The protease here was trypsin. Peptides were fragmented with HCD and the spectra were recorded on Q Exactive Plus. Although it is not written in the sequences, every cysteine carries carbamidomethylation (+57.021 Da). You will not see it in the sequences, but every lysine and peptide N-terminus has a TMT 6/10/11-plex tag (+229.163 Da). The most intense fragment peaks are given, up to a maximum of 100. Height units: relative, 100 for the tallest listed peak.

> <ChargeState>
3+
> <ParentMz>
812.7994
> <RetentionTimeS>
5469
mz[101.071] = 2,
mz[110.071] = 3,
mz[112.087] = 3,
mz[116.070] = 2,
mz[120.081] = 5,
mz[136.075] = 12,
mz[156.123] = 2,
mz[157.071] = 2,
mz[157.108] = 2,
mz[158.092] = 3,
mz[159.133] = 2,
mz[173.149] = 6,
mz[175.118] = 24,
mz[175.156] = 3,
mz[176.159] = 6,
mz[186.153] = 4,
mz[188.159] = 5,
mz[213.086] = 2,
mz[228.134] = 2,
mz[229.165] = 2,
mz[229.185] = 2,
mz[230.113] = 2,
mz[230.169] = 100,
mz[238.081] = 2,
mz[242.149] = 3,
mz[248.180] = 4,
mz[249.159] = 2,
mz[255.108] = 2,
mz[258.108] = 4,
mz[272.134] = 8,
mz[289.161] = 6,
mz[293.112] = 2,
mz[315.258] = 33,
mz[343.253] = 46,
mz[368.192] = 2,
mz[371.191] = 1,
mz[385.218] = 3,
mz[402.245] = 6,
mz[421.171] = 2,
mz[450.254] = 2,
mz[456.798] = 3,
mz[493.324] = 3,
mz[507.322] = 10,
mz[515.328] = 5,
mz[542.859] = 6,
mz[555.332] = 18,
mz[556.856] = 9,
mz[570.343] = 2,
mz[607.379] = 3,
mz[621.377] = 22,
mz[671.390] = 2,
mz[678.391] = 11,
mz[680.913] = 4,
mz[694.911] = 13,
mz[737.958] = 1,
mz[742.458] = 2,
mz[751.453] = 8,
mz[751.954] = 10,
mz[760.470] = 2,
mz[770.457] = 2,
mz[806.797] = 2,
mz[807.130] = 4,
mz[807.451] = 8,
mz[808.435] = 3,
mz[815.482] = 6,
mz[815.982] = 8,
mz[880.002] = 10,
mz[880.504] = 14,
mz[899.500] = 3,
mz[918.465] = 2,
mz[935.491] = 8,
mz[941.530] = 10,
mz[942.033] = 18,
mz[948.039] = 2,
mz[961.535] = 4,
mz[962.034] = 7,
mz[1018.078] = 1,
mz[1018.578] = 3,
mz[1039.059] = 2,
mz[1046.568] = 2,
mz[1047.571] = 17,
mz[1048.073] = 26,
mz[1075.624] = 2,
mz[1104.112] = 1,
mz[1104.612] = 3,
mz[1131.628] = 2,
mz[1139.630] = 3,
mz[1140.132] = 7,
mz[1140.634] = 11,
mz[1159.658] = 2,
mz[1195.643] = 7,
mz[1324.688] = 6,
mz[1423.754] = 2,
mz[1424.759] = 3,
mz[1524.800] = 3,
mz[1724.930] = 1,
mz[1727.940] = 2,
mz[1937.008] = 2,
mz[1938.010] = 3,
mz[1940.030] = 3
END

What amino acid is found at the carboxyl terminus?
Arginine, written R.

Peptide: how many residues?
16 amino acid residues.

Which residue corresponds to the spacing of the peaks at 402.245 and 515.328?
The separation is 113.083, consistent with leucine or isoleucine (L/I) at residue mass 113.084.

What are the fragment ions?
imm Q (101.071) | imm R-17 (112.087) | imm F (120.081) | imm Y (136.075) | y1-18 (157.108) | y1-17 (158.092) | y1 (175.118) | int. PD (213.086) | int. IN (228.134) | int. QE-28 (230.113) | cleaved tag (230.169) | int. LQ (242.149) | int. QE (258.108) | y2-17 (272.134) | y2 (289.161) | int. EY (293.112) | a1 (315.258) | b1 (343.253) | int. LQE (371.191) | y3-17 (385.218) | y3 (402.245) | int. QEY (421.171) | b4^2+ (456.798) | b5^2+ (507.322) | y4 (515.328) | b3 (555.332) | b6^2+ (556.856) | int. PDK (570.343) | b7^2+ (621.377) | int. PDKT (671.390) | y5 (678.391) | b8^2+ (694.911) | b9^2+ (751.453) | b9^2+ M+1 (751.954) | int. PDKTV (770.457) | parent-18^3+ (806.797) | parent-17^3+ (807.130) | b10^2+ (815.482) | b10^2+ M+1 (815.982) | b11^2+ (880.002) | b11^2+ M+1 (880.504) | int. PDKTVE (899.500) | y7-17 (918.465) | y7 (935.491) | y13^2+ (941.530) | y13^2+ M+1 (942.033) | b12^2+ (961.535) | b12^2+ M+1 (962.034) | b13^2+ (1018.078) | b13^2+ M+1 (1018.578) | y15-17^2+ (1039.059) | y15^2+ (1047.571) | y15^2+ M+1 (1048.073) | y9 (1195.643) | y10 (1324.688) | y11 (1423.754) | y11 M+1 (1424.759) | y12 (1524.800)

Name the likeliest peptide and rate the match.
LPDKTVEFLQEYIINR (prob. 0.99)

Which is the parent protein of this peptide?
A-kinase anchor protein 8 (Akap8, Q9DBR0), residues 422 to 437.

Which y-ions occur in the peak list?
y1, y2, y3, y4, y5, y7, y9, y10, y11, y12, y13 and y15.